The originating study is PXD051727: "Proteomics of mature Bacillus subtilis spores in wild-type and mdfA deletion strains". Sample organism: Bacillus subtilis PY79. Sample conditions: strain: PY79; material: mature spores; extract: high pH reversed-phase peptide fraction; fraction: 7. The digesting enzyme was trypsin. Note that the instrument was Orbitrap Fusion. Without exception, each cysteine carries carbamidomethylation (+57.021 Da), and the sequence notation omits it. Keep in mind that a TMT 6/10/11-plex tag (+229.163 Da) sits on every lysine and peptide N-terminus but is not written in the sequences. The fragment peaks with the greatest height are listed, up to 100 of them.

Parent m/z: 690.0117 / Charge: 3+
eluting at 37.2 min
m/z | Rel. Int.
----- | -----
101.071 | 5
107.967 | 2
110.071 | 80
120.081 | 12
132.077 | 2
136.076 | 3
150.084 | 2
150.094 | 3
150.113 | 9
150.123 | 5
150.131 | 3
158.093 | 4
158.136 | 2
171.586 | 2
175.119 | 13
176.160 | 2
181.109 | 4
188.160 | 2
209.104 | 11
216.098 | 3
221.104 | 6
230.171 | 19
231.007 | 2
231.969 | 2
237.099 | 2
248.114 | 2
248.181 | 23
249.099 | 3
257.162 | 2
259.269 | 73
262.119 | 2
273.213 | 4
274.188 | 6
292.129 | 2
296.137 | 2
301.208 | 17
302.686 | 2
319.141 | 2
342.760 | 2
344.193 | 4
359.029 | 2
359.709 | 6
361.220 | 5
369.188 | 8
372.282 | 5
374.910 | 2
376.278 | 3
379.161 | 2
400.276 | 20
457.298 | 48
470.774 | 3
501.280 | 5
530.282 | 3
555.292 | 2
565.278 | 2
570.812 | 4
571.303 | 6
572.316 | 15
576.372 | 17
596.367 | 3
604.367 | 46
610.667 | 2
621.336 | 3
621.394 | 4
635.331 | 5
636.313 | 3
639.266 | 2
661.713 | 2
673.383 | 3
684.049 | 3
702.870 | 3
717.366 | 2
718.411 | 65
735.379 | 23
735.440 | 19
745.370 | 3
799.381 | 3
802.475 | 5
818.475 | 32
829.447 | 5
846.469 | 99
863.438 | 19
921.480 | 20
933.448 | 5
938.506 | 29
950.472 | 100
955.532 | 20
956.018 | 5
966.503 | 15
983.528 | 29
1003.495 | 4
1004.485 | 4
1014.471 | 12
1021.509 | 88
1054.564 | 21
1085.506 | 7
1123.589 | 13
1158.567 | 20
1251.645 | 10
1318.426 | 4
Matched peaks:
ion	m/z
y1 +R	175.119
y2 +V	274.188
y3 +S	361.220
y5 +GM(+15.99)	565.278
y6 +A	636.313
y7 +Y	799.381
y9 +SQ	1014.471
y10 +A	1085.506
b1 +A	301.208
b2 +V	400.276
b3 +G	457.298
b4 +F	604.367
b5 +N	718.411
b6 +Q	846.469
b7 +H	983.528
b8 +A	1054.564
b9(2+) +S	571.303
b10(2+) +Q	635.331
y1-NH3	158.093
y2-NH3	257.162
y3-NH3	344.193
y5-CH4SO	501.280
y6-CH4SO	572.316
y7-CH4SO	735.379
y8-CH4SO	863.438
y9-CH4SO	950.472
y10-CH4SO	1021.509
y11-CH4SO	1158.567
b6-NH3	829.447
b7-NH3	966.503
b9-H2O	1123.589
b10-H2O	1251.645
a1	273.213
a2	372.282
a4	576.372
a6	818.475
a7	955.532
internal HA-CO	181.109
internal HA	209.104
internal SQ	216.098
internal FN	262.119
internal QY	292.129
internal HAS	296.137
internal GFN	319.141
internal SQY	379.161
imm Q	101.071
imm H	110.071
imm F	120.081
imm Y	136.076
intact tag	230.171
Shortlist: {"AVGFNQHASQYAGM(+15.99)SVR": "99%"}
Modifications: oxidation on M14; Elemental formula: C86[13C]4H139N26[15N]O27S; Calculated monoisotopic mass: 2067.0159 Da; Precursor mass error: -1.3 ppm; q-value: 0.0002; Protein's organism: Bacillus subtilis; Observed mass: 2067.013 Da